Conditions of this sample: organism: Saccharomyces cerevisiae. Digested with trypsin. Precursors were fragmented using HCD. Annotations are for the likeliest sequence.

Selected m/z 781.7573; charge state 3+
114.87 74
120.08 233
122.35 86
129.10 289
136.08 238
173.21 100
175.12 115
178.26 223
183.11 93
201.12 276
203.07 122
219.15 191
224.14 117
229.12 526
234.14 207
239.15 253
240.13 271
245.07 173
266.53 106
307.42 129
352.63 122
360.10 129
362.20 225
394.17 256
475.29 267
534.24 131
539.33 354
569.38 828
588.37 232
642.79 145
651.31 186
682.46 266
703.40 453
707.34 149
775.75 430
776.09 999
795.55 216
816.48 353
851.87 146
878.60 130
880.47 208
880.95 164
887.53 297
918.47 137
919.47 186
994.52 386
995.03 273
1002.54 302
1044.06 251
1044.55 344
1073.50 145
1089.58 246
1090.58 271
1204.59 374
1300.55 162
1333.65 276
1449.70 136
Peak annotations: 120.08 is b2-H2O++ | 136.08 is imm(Y) | 175.12 is y1 | 239.15 is b2-H2O | 240.13 is b2-NH3 | 569.38 is y5 | 682.46 is y6 | 775.75 is precursor-H2O+++ | 776.09 is precursor-NH3+++ | 795.55 is y7 | 880.47 is y15++ | 994.52 is y17++ | 1044.06 is y18++
Possible identities:
#1 QKVDLNEGYEEDKLLPLALR, 0.90
Calculated monoisotopic mass: 2342.2482 Da | Precursor mass error: +0.8 ppm | Intensity explained: 34% | Bond coverage: 7 of 19 | Observed mass: 2342.250 Da | Order not fixed by the main ion series: Q1-K2, D4-L5, N6-K13, P16-L19